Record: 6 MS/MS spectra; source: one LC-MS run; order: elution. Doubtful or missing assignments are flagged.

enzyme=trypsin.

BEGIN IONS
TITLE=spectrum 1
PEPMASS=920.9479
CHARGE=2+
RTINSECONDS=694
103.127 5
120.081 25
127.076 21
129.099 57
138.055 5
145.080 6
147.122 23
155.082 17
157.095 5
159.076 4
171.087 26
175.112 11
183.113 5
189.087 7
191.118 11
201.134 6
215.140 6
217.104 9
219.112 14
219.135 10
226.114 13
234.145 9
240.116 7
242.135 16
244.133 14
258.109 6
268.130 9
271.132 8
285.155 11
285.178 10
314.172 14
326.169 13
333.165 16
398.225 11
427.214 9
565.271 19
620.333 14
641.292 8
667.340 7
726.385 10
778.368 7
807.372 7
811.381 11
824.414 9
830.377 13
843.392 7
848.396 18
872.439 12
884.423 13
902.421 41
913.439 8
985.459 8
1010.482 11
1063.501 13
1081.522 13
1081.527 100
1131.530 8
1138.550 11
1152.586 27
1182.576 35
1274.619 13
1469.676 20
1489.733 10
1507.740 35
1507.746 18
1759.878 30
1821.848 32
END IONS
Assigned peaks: y2 +SK (234.145), y6 (726.385), y9 +PEE (1081.527), y10 +T (1182.576), y13 +PDL (1507.740), b2 +FA (219.112), b9 (985.459), y13-H2O (1489.733), b6-NH3 (641.292), a2 (191.118), int PDL (326.169), Imm-F (120.081)
Best hit: FANPDLTPEEHQQVSK selected as M+1
Confidence in the match: 90%
Competing matches: none in contention
Stretches of unproven order: F1-A2, P4-L6, P8-E9, H11-V14, S15-K16

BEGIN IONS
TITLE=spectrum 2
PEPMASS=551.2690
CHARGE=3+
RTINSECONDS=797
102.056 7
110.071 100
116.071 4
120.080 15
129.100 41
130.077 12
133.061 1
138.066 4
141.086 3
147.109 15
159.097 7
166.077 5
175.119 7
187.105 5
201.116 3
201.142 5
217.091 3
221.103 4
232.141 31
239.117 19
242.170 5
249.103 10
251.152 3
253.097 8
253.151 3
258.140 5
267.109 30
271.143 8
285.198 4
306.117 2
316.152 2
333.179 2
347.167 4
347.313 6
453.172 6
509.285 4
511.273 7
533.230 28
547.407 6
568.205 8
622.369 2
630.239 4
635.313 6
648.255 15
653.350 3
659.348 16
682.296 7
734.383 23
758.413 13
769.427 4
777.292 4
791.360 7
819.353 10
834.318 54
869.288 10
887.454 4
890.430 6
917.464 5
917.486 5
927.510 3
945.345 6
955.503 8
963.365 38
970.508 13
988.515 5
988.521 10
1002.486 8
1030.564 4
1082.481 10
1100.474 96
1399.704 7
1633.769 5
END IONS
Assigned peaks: y5 (635.313), y6 +V (734.383), y8 +HV (970.508), b2 +HD (253.097), b5 +KWD (682.296), b6 +H (819.353), b11 (1399.704), a6 (791.360), Imm-E (102.056), Imm-H (110.071), Imm-F (120.080)
Best hit: HDKWDHVVRPESF
Confidence in the match: 65%
Competing matches: anything else (prob. 35%)

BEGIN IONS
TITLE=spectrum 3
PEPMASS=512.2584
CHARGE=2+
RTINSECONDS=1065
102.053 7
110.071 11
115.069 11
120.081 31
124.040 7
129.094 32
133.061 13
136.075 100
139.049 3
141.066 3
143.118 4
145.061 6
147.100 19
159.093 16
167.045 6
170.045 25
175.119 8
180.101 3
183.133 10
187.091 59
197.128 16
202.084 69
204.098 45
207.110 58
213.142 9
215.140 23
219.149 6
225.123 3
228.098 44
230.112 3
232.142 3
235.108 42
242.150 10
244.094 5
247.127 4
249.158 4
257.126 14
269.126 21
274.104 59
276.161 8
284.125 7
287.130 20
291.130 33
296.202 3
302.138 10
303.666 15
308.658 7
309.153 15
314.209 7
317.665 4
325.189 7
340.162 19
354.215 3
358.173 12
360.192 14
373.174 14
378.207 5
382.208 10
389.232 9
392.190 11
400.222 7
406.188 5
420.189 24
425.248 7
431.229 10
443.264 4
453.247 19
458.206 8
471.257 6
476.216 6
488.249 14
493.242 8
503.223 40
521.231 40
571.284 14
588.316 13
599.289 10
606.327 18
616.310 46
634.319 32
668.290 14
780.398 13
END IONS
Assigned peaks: y2 +NA (204.098), y3 +S (291.130), b2 +YA (235.108), b4 +GQ (420.189), b5 +T (521.231), b6 +I (634.319), y3-NH3 (274.104), y4-NH3 (373.174), b5-H2O (503.223), b6-H2O (616.310), a2 (207.110), a4 (392.190), a5 (493.242), a6 (606.327), int AGQ (257.126), int TIV (314.209), int AGQT (358.173), int GQTI (400.222), Imm-Y (136.075)
Best hit: YAGQTIVSNA
Confidence in the match: 99%
Competing matches: none in contention
Stretches of unproven order: Y1-A2, G3-Q4, N9-A10

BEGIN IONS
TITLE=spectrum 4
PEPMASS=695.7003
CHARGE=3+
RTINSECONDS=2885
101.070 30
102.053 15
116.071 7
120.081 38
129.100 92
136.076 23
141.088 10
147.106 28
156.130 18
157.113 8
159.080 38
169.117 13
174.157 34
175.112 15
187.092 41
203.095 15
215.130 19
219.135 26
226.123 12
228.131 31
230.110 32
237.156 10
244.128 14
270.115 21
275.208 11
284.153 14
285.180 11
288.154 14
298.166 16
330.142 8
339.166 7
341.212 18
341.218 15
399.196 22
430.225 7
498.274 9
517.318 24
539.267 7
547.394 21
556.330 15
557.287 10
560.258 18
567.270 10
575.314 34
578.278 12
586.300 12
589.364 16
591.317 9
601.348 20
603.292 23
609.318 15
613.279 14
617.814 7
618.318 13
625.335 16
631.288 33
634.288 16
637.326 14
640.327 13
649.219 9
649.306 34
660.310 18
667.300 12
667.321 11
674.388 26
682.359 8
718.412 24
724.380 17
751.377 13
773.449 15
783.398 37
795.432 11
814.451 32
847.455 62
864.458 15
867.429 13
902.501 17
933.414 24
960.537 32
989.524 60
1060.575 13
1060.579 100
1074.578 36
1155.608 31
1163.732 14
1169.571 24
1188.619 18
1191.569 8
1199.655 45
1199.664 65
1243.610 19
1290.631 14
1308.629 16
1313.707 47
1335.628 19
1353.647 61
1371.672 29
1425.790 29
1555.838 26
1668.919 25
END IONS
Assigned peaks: y2 +KK (275.208), y5 +GQD (575.314), y6 +V (674.388), y7 +V (773.449), y8 +E (902.501), y9 +S (989.524), y11 +PL (1199.664), y12 +N (1313.707), y14 +EI (1555.838), y15 +I (1668.919), b8-H2O (867.429), Imm-Q (101.070)
Best hit: DATQIEINPLSEVVGQDKK selected as M+1
Confidence in the match: 98%
Competing matches: none in contention
Stretches of unproven order: D1-Q4, E6-I7, P9-L10, G15-D17

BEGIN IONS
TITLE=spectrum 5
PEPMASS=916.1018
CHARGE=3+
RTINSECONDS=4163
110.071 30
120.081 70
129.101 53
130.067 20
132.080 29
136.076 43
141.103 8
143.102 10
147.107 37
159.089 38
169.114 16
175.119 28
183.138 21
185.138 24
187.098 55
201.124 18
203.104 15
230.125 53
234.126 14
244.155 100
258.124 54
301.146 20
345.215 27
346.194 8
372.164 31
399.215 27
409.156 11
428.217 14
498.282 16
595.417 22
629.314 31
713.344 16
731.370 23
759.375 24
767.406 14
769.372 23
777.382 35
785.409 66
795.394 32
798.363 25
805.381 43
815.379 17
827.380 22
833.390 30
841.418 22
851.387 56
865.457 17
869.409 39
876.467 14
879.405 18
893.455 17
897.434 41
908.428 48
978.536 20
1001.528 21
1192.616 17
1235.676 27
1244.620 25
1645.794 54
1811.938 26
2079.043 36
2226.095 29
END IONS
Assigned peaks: y3 +TPK (345.215), y7 (865.457), y8 +L (978.536), y11 +SAV (1235.676), y18 (2079.043), y19 +M(ox) (2226.095), b2 +AW (258.124), b3 +N (372.164), a2 (230.125), int NFM(ox) (409.156), Imm-H (110.071), Imm-F (120.081), Imm-W (159.089)
Best hit: AWNFM(ox)NFQSETHSAVLMEFITPK selected as M+2
Confidence in the match: 85%
Competing matches: anything else (prob. 15%)
Stretches of unproven order: A1-W2, N6-H12, S13-V15, M17-I20, T21-K23

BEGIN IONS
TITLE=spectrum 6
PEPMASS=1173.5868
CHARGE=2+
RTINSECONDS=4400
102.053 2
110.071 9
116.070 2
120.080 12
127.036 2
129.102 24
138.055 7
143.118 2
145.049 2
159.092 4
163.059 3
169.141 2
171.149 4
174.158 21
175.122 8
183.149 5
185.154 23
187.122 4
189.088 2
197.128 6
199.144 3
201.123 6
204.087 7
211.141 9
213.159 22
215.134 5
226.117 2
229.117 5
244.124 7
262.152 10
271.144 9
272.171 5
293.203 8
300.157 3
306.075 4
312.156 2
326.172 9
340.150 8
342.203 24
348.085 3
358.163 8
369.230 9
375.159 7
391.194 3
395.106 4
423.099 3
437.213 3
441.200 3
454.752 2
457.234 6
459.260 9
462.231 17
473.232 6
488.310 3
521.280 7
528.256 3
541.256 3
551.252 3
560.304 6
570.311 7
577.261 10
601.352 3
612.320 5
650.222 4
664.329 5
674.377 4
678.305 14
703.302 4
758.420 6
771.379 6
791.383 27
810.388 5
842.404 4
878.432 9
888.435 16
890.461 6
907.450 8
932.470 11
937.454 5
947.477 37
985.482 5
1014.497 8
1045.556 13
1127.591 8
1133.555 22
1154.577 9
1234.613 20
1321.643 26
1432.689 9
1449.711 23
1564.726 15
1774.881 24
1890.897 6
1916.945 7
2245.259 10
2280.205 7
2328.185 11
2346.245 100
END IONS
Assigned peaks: y1 +R (175.122), y2 +S (262.152), y3 +E (391.194), y4 +A (462.231), y5 +D (577.261), y6 +T (678.305), y7 +L (791.383), y8 +V (890.461), y9 +G (947.477), y10 +W (1133.555), y11 +T (1234.613), y12 +S (1321.643), y13 +Q (1449.711), y14 +D (1564.726), y16 +PL (1774.881), b2 +LV (213.159), b3 +E (342.203), b5 +ID (570.311), y13-NH3 (1432.689), int IDP (326.172), int EID-H2O (340.150), int EID (358.163), int DPLD (441.200), Imm-W (159.092)
Best hit: LVEIDPLDQSTWGVLTDAESR selected as M+2
Confidence in the match: 99%
Competing matches: none in contention
Stretches of unproven order: L1-V2, I4-D5, P6-L7